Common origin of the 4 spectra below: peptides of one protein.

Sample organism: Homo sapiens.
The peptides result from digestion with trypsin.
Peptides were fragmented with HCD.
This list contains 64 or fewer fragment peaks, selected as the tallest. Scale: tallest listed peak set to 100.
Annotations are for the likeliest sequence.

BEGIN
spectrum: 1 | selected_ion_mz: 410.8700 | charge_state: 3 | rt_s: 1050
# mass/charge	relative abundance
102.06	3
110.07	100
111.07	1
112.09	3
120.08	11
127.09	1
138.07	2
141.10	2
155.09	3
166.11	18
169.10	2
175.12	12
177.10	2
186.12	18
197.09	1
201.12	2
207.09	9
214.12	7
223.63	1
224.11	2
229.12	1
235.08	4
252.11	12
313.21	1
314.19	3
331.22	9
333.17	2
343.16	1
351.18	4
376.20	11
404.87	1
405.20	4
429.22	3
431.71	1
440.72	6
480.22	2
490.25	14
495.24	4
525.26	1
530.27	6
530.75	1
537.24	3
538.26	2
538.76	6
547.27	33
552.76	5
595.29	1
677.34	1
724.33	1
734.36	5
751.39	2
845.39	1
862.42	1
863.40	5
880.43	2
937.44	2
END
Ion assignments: y1 = 175.12, y2 = 331.22, y2 2+ = 166.11, y3 2+ = 223.63, y6 = 751.39, y6 2+ = 376.20, y7 = 880.43, y7 2+ = 440.72, y8 2+ = 490.25, y9 2+ = 547.27, b2 = 252.11, b3 = 351.18, b4 = 480.22, b5 = 537.24, y2-H2O = 313.21, y2-NH3 = 314.19, y3-NH3 = 429.22, y4-NH3 = 530.27, y5-NH3 = 677.34, y6-NH3 = 734.36, y7-H2O = 862.42, y7-NH3 = 863.40, y7-H2O 2+ = 431.71, y9-NH3 2+ = 538.76, b2-NH3 = 235.08, b3-H2O = 333.17, a2 = 224.11, parent-H2O 3+ = 404.87, parent-NH3 3+ = 405.20, int. NV-CO = 186.12, int. VE-CO = 201.12, int. NV = 214.12, int. VE = 229.12, int. NVE = 343.16, immonium E = 102.06, immonium H = 110.07, immonium R-NH3 = 112.09, immonium F = 120.08
Possible peptides:
1. HNVEGFTDRR, probability 99%

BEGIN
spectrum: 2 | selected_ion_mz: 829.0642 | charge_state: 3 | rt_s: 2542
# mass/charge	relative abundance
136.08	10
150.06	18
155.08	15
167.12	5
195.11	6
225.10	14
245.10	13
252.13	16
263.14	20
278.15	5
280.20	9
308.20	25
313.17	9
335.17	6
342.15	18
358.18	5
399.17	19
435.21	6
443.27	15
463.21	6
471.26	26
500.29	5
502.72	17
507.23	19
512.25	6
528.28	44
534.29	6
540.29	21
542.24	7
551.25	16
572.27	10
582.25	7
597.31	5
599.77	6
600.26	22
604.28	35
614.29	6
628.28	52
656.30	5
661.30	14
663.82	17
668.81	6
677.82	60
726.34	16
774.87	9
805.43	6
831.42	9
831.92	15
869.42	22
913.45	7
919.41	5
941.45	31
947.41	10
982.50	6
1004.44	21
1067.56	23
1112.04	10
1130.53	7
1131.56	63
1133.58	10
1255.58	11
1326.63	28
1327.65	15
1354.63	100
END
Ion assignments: y1 = 150.06, y2 = 263.14, y4 = 507.23, y5 = 604.28, y6 = 661.30, y10 = 1131.56, b2 = 225.10, b4 = 463.21, b5 = 600.26, b8 = 947.41, b9 = 1004.44, b9 2+ = 502.72, b10 2+ = 551.25, b11 2+ = 599.77, b12 2+ = 628.28, b13 = 1354.63, b13 2+ = 677.82, b14 2+ = 726.34, b15 2+ = 774.87, b16 2+ = 831.42, b18 2+ = 941.45, y5-CH4SO = 540.29, y6-CH4SO = 597.31, y10-CH4SO = 1067.56, b5-H2O = 582.25, b10-H2O 2+ = 542.24, b13-H2O 2+ = 668.81, a5 = 572.27, a13 = 1326.63, int. GP = 155.08, int. PP-CO = 167.12, int. PP = 195.11, int. PM(ox) = 245.10, int. GPP = 252.13, int. PPL = 308.20, int. PPM(ox) = 342.15, int. PM(ox)L = 358.18, int. GPPM(ox) = 399.17, int. PPLY = 471.26, int. PPLYG = 528.28, immonium Y = 136.08, b16 2+ M+1 = 831.92
Possible peptides:
1. SHHTHPSYGPPGVPPLYGPPM(ox)LM, probability 98%

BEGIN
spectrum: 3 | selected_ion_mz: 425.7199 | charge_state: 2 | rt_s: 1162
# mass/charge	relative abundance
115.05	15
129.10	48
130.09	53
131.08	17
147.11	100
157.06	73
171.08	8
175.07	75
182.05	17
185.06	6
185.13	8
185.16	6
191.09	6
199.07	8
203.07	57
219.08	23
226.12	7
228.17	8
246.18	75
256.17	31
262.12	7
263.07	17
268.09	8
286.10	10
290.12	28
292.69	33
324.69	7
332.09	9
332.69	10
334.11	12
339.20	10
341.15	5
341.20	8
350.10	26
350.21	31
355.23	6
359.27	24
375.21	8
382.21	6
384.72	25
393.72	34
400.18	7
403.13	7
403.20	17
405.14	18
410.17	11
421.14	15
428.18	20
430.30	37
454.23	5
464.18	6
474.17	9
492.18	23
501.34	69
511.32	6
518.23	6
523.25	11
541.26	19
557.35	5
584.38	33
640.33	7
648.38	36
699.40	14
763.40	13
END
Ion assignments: y1 = 147.11, y2 = 246.18, y3 = 359.27, y4 = 430.30, y5 = 501.34, y6 = 648.38, y6 2+ = 324.69, y7 = 763.40, y7 2+ = 382.21, b2 = 203.07, b3 = 350.10, b4 = 421.14, b5 = 492.18, y1-H2O = 129.10, y1-NH3 = 130.09, y2-H2O = 228.17, y6-CH4SO = 584.38, y6-CH4SO 2+ = 292.69, y7-CH4SO = 699.40, y7-CH4SO 2+ = 350.21, b2-H2O = 185.06, b3-CH4SO = 286.10, b3-H2O = 332.09, b4-H2O = 403.13, b5-CH4SO = 428.18, b5-H2O = 474.17, b6-CH4SO = 541.26, b7-CH4SO = 640.33, a2 = 175.07, a5 = 464.18, parent-CH4SO 2+ = 393.72, int. AI = 185.13, int. M(ox)A-CO = 191.09, int. M(ox)A = 219.08, int. AAI = 256.17, int. DM(ox) = 263.07, int. M(ox)AA = 290.12, int. DM(ox)A = 334.11, int. AAIV = 355.23, int. M(ox)AAI = 403.20, int. DM(ox)AA = 405.14
Possible peptides:
1. SDM(ox)AAIVK, probability 99%

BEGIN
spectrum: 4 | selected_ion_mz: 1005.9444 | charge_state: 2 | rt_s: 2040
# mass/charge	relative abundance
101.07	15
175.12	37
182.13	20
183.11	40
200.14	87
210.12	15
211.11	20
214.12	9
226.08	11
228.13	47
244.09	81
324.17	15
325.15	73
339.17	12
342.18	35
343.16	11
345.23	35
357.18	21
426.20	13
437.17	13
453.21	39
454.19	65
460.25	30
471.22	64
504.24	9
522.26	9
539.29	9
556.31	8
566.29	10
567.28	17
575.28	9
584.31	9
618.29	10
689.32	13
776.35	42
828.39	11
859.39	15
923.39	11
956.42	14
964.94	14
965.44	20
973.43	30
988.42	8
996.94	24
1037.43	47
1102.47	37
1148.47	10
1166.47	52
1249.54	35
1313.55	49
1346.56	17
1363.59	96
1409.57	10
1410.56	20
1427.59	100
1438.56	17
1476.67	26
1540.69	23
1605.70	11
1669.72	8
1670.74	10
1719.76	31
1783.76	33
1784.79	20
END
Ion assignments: y1 = 175.12, y3 = 345.23, y4 = 460.25, y5 = 575.28, y6 = 689.32, y7 = 776.35, y8 = 923.39, y9 = 1037.43, y10 = 1166.47, y11 = 1313.55, y12 = 1427.59, y13 = 1540.69, y14 = 1669.72, y15 = 1783.76, b2 = 228.13, b3 = 342.18, b4 = 471.22, b5 = 584.31, y8-CH4SO = 859.39, y9-CH4SO = 973.43, y10-CH4SO = 1102.47, y10-H2O = 1148.47, y11-CH4SO = 1249.54, y12-CH4SO = 1363.59, y12-H2O = 1409.57, y12-NH3 = 1410.56, y13-CH4SO = 1476.67, y15-CH4SO = 1719.76, b2-H2O = 210.12, b2-NH3 = 211.11, b3-H2O = 324.17, b3-NH3 = 325.15, b4-H2O = 453.21, b4-NH3 = 454.19, b5-H2O = 566.29, b5-NH3 = 567.28, b7-NH3 = 828.39, a1 = 101.07, a2 = 200.14, a5 = 556.31, parent-H2O 2+ = 996.94, int. VN = 214.12, int. NE-H2O = 226.08, int. NE = 244.09, int. NEI-H2O = 339.17, int. VNE = 343.16, int. NEI = 357.18, int. EINF = 504.24, y14 M+1 = 1670.74
Possible peptides:
1. QVNEINFENM(ox)SNDDAVR, probability 99%

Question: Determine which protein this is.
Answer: Segment polarity protein dishevelled homolog DVL-3 (DVL3, Q92997).

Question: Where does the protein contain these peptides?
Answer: QVNEINFENMSNDDAVR (301-317), SDMAAIVK (410-417), HNVEGFTDRR (453-462), SHHTHPSYGPPGVPPLYGPPMLM (646-668).

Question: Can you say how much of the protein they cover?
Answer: The coverage comes to 58 of 716 residues, or 8%.